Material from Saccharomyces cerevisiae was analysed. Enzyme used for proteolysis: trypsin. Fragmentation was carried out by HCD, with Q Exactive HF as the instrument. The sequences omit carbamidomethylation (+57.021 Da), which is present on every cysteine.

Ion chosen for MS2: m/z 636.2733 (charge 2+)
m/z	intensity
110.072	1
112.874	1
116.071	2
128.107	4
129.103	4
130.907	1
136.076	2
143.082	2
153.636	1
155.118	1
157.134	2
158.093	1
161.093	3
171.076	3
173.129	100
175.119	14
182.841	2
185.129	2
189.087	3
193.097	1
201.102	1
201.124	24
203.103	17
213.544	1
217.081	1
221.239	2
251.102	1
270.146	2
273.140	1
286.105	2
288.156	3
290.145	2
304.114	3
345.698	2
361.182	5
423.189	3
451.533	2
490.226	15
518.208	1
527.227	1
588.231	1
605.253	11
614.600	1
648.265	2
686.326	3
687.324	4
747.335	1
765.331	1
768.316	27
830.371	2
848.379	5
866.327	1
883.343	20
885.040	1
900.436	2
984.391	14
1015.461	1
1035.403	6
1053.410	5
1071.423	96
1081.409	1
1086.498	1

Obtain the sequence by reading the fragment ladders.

A neutral mass of 1270.532 Da follows from the precursor at m/z 636.2733 with charge 2+.

y ions read from the C-terminal end; the starting point is water plus a proton (19.018):
y1 175.119: +156.101 = R
y2 290.145: +115.026 = D
y3 361.182: +71.037 = A
y4 490.226: +129.044 = E
y5 605.253: +115.027 = D
y6 768.316: +163.063 = Y
y7 883.343: +115.027 = D
y8 984.391: +101.048 = T
y9 1071.423: +87.032 = S
Step from the final y ion to the whole peptide (MH+): 200.12 = perhaps L/I + S, or T + V (order unknown)

b series, reading in from the N-terminus, initial value a proton (1.007):
b2 201.124: +200.117 = perhaps L/I + S, or T + V (order unknown)
b3 288.156: +87.032 = S

That gives [200.117 Da]STDYDEADR; these steps do not settle the rest.

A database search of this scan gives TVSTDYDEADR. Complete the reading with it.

200.117 = TV (calculated 200.116)
Total: 1270.531 Da calculated, 1270.532 Da from the precursor.

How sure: 99%
Peak labels: y_1 +R (175.119) | y_2 +D (290.145) | y_3 +A (361.182) | y_4 +E (490.226) | y_5 +D (605.253) | y_6 +Y (768.316) | y_7 +D (883.343) | y_8 +T (984.391) | y_9 +S (1071.423) | b_2 +TV (201.124) | b_3 +S (288.156) | y_1-NH3 (158.093) | y_5-NH3 (588.231) | y_9-H2O (1053.410) | b_3-H2O (270.146) | a_2 (173.129) | int(ST-CO) (161.093) | int(ST-H2O) (171.076) | int(ST) (189.087) | int(TD) (217.081) | int(STD-H2O) (286.105) | int(STD) (304.114) | imm. Y (136.076)